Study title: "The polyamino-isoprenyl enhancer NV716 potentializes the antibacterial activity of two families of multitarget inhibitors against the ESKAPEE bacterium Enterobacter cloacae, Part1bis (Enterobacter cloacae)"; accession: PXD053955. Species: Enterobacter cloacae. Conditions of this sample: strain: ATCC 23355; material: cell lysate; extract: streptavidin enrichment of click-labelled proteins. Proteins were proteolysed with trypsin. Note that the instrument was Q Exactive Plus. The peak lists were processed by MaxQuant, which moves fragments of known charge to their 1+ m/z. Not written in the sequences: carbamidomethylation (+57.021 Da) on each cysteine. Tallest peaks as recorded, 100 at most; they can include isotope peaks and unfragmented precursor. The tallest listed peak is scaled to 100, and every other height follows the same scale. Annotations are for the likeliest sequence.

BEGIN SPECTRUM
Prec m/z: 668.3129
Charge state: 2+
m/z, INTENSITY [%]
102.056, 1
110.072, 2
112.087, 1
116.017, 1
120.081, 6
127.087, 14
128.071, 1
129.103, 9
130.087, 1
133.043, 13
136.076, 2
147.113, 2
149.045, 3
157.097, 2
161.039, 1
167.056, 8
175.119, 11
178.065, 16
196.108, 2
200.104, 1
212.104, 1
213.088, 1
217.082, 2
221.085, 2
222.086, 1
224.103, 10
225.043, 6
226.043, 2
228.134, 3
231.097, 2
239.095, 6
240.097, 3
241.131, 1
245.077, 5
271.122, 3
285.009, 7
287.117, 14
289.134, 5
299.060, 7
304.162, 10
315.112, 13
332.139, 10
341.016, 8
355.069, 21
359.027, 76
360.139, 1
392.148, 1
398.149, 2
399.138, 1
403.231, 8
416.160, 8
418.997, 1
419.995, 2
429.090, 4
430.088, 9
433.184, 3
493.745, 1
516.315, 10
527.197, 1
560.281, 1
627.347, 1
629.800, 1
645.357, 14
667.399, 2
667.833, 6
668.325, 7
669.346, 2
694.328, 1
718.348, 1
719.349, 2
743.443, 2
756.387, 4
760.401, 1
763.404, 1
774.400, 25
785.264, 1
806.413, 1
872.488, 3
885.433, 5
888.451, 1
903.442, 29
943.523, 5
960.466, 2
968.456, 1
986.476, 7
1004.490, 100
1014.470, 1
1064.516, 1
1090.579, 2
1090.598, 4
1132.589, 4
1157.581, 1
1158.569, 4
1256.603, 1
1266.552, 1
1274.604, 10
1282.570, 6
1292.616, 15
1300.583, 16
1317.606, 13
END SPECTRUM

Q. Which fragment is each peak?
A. 102.056 -> E immonium, 112.087 -> R-NH3 immonium, 133.043 -> a1, 175.119 -> y1, 213.088 -> int TE-H2O, 231.097 -> int TE, 304.162 -> y2, 315.112 -> b2-NH3, 332.139 -> b2, 360.139 -> int TEE, 403.231 -> y3, 416.160 -> b3-NH3, 433.184 -> b3, 493.745 -> y8-H2O++, 516.315 -> y4, 627.347 -> y5-H2O, 645.357 -> y5, 756.387 -> y6-H2O, 774.400 -> y6, 885.433 -> y7-H2O, 903.442 -> y7, 986.476 -> y8-H2O, 1004.490 -> y8, 1157.581 -> y9-H2O, 1158.569 -> y9-NH3

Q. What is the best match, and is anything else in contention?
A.
#1 CK(carb)TEEELVER (90%)

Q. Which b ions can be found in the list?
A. b2 and b3.

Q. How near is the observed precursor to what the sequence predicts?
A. Compared with the calculated m/z (668.3141), the error amounts to -1.8 ppm.

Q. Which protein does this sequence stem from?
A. Bifunctional protein HldE (hldE, A0A7H8UCX4), residues 206 to 215.

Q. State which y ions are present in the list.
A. y1, y2, y3, y4, y5, y6, y7 and y8.